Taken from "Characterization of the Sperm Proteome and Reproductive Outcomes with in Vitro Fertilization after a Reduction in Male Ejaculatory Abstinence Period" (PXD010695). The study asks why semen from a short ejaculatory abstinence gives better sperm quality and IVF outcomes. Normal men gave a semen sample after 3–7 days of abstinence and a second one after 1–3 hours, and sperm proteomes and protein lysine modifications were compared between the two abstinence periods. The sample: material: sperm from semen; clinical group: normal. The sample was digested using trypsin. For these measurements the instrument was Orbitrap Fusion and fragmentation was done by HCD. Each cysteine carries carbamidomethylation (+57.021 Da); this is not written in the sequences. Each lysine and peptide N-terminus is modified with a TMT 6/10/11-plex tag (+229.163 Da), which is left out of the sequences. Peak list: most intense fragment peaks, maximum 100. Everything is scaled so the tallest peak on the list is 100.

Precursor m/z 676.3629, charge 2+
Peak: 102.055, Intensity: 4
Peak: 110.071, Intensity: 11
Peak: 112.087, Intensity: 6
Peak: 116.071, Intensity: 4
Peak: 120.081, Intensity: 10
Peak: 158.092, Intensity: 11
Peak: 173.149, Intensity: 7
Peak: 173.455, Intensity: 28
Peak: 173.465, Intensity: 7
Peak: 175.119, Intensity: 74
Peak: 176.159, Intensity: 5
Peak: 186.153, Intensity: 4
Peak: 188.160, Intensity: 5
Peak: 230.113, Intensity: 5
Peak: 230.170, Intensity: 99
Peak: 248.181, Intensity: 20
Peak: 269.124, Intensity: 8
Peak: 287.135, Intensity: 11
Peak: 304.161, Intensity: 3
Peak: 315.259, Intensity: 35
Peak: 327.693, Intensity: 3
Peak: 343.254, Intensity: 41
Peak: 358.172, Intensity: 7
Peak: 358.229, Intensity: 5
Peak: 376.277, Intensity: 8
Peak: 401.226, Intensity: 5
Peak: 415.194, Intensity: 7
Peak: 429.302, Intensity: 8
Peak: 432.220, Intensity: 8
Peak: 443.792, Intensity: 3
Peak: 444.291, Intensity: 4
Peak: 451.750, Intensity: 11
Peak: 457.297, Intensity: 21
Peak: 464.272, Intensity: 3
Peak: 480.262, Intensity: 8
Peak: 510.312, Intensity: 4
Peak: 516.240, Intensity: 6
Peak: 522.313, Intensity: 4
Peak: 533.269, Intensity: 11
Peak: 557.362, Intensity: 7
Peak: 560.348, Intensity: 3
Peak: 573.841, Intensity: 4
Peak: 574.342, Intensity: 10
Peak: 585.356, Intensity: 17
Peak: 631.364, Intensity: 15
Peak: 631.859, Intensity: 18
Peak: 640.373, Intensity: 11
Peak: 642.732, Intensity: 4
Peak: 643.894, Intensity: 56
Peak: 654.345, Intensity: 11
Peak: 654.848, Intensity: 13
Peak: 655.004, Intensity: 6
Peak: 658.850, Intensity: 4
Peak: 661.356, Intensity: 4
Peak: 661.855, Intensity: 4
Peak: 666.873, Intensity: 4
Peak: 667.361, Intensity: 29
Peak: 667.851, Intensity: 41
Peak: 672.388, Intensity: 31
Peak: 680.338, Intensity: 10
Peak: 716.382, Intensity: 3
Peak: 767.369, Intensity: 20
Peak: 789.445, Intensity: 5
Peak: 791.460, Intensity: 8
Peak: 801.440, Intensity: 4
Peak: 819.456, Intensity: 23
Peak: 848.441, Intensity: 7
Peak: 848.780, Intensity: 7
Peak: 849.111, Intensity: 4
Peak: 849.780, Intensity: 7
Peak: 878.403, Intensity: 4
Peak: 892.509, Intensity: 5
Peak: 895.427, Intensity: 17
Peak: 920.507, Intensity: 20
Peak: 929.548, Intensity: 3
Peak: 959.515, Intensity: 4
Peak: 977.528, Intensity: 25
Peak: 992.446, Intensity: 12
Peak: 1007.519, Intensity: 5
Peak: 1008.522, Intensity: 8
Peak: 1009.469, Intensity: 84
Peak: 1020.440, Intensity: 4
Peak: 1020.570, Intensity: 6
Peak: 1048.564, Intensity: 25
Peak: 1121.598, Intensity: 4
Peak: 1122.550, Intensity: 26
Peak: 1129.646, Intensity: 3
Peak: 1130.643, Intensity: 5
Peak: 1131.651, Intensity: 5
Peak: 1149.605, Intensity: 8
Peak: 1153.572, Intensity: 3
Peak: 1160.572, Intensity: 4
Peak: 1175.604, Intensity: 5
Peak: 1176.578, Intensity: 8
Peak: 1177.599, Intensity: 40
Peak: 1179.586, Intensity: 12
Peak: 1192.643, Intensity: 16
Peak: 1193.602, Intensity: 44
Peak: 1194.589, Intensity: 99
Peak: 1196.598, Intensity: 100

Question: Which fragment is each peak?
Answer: 102.055 = imm E | 112.087 = imm R-NH3 | 120.081 = imm F | 158.092 = y(1)-NH3 | 175.119 = y(1) | 230.113 = int(TGA) | 230.170 = intact tag | 287.135 = y(2)-NH3 | 304.161 = y(2) | 315.259 = a(1) | 343.254 = b(1) | 358.172 = y(3)-NH3 | 415.194 = y(4)-NH3 | 429.302 = a(2) | 432.220 = y(4) | 457.297 = b(2) | 516.240 = y(5)-NH3 | 533.269 = y(5) | 557.362 = a(3) | 585.356 = b(3) | 667.361 = precursor-H2O++ | 667.851 = precursor-NH3++ | 672.388 = b(4) | 680.338 = y(6) | 767.369 = y(7) | 791.460 = a(5) | 801.440 = b(5)-H2O | 819.456 = b(5) | 878.403 = y(8)-NH3 | 892.509 = a(6) | 895.427 = y(8) | 920.507 = b(6) | 959.515 = b(7)-H2O | 977.528 = b(7) | 992.446 = y(9)-NH3 | 1009.469 = y(9) | 1020.570 = a(8) | 1048.564 = b(8) | 1149.605 = a(9) | 1160.572 = b(9)-NH3 | 1177.599 = b(9)

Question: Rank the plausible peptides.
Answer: INQSFTGAER
Confidence in the match: high, 99%
Runners-up: nothing close

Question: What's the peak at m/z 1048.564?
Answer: The peak at m/z 1048.564 belongs to b(8), i.e. the first 8 residues (INQSFTGA), charge 1+.

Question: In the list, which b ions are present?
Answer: b1, b2, b3, b4, b5, b6, b7, b8 and b9.